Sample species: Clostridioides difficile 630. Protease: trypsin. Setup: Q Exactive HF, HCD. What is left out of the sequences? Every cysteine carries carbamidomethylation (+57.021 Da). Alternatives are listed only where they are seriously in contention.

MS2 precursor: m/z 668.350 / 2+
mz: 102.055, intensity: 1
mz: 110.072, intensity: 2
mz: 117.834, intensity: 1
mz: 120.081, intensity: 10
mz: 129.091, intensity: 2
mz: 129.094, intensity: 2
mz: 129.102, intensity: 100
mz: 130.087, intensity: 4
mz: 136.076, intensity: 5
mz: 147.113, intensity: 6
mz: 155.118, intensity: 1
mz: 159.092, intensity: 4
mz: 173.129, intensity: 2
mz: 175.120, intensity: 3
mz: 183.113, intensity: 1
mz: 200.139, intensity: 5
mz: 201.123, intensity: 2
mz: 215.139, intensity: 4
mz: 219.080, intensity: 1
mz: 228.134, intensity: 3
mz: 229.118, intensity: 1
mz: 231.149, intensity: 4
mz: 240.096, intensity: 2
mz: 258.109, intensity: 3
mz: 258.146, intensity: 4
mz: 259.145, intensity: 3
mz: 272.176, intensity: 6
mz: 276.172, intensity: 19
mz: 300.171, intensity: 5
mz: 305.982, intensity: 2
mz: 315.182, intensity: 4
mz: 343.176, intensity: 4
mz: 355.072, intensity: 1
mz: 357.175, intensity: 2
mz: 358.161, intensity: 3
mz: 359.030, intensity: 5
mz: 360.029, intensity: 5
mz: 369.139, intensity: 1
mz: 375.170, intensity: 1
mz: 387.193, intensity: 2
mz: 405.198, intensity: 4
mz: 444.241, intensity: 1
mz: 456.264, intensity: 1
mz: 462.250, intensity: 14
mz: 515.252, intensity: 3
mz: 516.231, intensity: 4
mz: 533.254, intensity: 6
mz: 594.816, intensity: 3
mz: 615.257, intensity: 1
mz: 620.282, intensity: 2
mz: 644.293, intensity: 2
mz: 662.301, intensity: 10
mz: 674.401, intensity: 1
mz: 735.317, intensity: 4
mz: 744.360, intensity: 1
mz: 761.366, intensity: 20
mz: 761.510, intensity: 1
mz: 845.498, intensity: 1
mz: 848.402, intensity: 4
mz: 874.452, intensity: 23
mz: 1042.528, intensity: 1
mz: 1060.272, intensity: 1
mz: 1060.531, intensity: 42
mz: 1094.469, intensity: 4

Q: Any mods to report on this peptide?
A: No modification to report.

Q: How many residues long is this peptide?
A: Length: 10 residues.

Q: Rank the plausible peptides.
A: FKWIVEQEEK (99%)

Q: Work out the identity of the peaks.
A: imm. E 102.055, imm. F 120.081, y1-H2O 129.102, y1-NH3 130.087, y1 147.113, imm. W 159.092, internal VE-CO 201.123, internal VE 229.118, internal EQ-H2O 240.096, internal EQ 258.109, y2-H2O 258.146, b2-NH3 259.145, internal WI-CO 272.176, b2 276.172, internal WI 300.171, internal KW 315.182, internal VEQ 357.175, y3-H2O 387.193, y3 405.198, b3-H2O 444.241, b3 462.250, y4-H2O 515.252, y4-NH3 516.231, y4 533.254, y9^2 594.816, y5-H2O 644.293, y5 662.301, b5 674.401, y6 761.366, y7 874.452, b8-H2O 1042.528, b8 1060.531